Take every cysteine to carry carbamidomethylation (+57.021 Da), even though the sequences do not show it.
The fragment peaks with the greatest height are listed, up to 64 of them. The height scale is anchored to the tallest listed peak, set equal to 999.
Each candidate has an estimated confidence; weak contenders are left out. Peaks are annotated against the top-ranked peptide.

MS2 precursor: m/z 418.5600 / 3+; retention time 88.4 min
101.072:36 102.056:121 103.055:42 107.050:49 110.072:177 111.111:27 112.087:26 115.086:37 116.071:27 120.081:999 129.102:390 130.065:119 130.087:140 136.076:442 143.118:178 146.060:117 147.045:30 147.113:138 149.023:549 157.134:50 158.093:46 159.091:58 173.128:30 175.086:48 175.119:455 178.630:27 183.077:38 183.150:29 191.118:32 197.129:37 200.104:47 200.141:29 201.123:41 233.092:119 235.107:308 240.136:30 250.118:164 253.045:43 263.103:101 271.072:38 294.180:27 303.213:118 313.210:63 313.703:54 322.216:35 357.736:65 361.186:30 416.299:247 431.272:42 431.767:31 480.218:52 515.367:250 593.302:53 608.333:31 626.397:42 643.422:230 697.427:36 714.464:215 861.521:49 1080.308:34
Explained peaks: [(120.081, "Imm-F"), (175.119, "y1"), (136.076, "Imm-Y"), (235.107, "internal DF-CO"), (515.367, "y4"), (416.299, "y3"), (643.422, "y5"), (714.464, "y6"), (250.118, "a2"), (303.213, "y2"), (263.103, "internal DF"), (357.736, "y6++"), (313.703, "y5-NH3++"), (861.521, "y7"), (200.104, "internal AQ"), (158.093, "y1-NH3"), (626.397, "y5-NH3"), (431.272, "y7++"), (697.427, "y6-NH3"), (101.072, "Imm-Q"), (322.216, "y5++"), (200.141, "y3-NH3++"), (112.087, "Imm-R-NH3")]
First choice: NYDFAQVLKR [99%]
Molecular formula: C57H88N16O16
Precursor mass error: +1.4 ppm
Bond coverage: 7 of 9
From protein: PAN2-PAN3 deadenylation complex catalytic subunit PAN2 (PAN2, Q504Q3)
Species: Homo sapiens
Residues whose order the peaks leave open: N1-D3

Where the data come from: Sampled organism(s): Homo sapiens. Sample conditions: material: fibroblast cells; treatment: interleukin 1-beta; extract: nuclear protein fraction; method: data-dependent LC-MS/MS, Q Exactive, label-free. Proteins were cut into peptides with trypsin. MS2 fragmentation method: HCD.